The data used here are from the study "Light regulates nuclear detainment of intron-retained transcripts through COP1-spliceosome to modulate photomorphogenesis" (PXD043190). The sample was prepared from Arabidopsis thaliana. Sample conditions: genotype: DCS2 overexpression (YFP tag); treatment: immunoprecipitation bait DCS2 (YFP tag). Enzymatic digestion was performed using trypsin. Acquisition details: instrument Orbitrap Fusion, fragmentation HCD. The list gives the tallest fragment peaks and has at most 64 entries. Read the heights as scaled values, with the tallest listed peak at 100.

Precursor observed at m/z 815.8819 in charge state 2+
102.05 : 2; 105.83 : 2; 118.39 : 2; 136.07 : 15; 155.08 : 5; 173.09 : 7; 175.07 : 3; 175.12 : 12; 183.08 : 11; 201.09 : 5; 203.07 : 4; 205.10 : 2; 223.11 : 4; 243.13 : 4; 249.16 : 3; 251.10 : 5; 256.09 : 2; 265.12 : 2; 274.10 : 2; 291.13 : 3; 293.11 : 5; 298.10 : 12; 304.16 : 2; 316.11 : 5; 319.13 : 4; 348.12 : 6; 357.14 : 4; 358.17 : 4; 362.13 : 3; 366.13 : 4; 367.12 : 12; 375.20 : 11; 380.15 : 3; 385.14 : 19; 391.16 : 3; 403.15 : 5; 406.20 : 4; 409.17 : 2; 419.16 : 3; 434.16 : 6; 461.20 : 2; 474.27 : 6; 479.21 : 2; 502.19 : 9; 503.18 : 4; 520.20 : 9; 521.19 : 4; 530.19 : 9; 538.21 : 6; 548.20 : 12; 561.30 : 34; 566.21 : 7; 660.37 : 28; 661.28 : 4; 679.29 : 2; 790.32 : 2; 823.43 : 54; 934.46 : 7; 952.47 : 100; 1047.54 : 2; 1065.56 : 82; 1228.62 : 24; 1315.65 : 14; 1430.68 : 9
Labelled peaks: 102.05 a1, 136.07 immonium Y, 173.09 a2, 175.07 int(DS-CO), 175.12 y1, 183.08 b2-H2O, 201.09 b2, 203.07 int(DS), 223.11 int(SY-CO), 243.13 int(IE), 251.10 int(SY), 256.09 int(ADS-H2O), 265.12 int(EY-CO), 274.10 int(ADS), 293.11 int(EY), 298.10 b3-H2O, 304.16 y2, 316.11 b3, 348.12 int(DSY-H2O), 358.17 y3-NH3, 366.13 int(DSY), 375.20 y3, 385.14 b4-H2O, 403.15 b4, 406.20 int(YIE), 474.27 y4, 479.21 int(DSYI), 538.21 a5, 548.20 b5-H2O, 561.30 y5, 566.21 b5, 660.37 y6, 661.28 b6-H2O, 679.29 b6, 790.32 b7-H2O, 823.43 y7, 934.46 y8-H2O, 952.47 y8, 1047.54 y9-H2O, 1065.56 y9, 1228.62 y10, 1315.65 y11, 1430.68 y12
ID: EADSYIEYVSVAER (very high)
Mods: none
Chemical formula: C71H107N17O27
Monoisotopic mass: 1629.7522 Da
Precursor error: -1.8 ppm
Share of listed intensity explained: 86%
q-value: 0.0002
Observed mass: 1629.749 Da
Specificity: one end was not made by the enzyme